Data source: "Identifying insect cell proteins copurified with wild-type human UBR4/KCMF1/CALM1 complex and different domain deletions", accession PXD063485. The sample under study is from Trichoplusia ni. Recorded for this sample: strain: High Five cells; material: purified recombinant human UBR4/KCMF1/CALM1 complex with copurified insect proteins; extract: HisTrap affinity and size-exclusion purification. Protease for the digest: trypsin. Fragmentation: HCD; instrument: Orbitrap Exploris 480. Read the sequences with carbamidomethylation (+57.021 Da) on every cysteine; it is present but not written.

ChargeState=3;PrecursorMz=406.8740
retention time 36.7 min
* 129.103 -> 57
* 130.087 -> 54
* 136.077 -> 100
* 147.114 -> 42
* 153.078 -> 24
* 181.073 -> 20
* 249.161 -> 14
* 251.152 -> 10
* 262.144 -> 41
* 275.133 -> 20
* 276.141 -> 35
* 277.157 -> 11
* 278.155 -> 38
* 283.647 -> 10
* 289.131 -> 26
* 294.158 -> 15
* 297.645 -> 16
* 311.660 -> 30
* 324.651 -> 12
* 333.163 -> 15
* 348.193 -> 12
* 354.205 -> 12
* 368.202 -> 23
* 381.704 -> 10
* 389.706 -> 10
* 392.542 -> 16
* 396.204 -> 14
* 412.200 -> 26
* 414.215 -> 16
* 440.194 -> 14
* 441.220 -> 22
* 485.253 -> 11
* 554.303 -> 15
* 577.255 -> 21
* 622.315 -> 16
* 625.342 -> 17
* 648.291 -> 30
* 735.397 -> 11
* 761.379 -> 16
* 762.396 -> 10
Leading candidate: (+43.01)-HLYHALYMK
Confidence: 75%
Alternatives: anything else 25%
Measured neutral mass: 1217.600 Da
Fragment matches: 136.077 -> Y immonium, 129.103 -> y1-H2O, 130.087 -> y1-NH3, 147.114 -> y1, 278.155 -> y2, 153.078 -> a1, 441.220 -> y3, 181.073 -> b1, 625.342 -> y5, 414.215 -> int. LYH, 297.645 -> b4 2+, 294.158 -> b2, 333.163 -> b5 2+, 554.303 -> y4, 249.161 -> int. LY-CO, 348.193 -> int. ALY, 277.157 -> int. LY, 485.253 -> int. LYHA, 762.396 -> y6, 389.706 -> b6 2+, 381.704 -> y6 2+